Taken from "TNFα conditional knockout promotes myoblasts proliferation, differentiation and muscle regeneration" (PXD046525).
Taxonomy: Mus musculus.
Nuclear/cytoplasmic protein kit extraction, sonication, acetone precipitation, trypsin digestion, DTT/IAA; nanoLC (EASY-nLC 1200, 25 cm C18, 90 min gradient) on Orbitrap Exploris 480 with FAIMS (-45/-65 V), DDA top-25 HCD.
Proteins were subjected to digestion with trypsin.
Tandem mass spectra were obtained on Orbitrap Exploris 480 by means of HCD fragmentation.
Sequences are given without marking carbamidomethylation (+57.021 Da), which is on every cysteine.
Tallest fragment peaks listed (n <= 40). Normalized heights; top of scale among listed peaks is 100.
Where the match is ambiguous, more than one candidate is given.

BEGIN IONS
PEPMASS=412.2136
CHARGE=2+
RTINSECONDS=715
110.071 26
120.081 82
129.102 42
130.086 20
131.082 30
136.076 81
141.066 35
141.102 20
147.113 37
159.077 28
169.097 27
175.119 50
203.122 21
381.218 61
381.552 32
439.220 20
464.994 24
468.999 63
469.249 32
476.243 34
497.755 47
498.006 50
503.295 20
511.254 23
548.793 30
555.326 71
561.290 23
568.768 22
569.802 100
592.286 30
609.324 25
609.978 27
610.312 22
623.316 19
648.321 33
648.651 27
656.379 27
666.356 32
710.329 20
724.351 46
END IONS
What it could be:
1. VDAVYEK (confidence 0.99)
Intensity explained: 21%
Species: Mus musculus
Neutral mass: 822.413 Da
Stretches of unproven order: A3-V4, Y5-E6
Assigned peaks: 129.102 [y1-H2O]; 130.086 [y1-NH3]; 136.076 [immonium Y]; 147.113 [y1]; 439.220 [y3]; 592.286 [y5-NH3]; 609.324 [y5]; 724.351 [y6]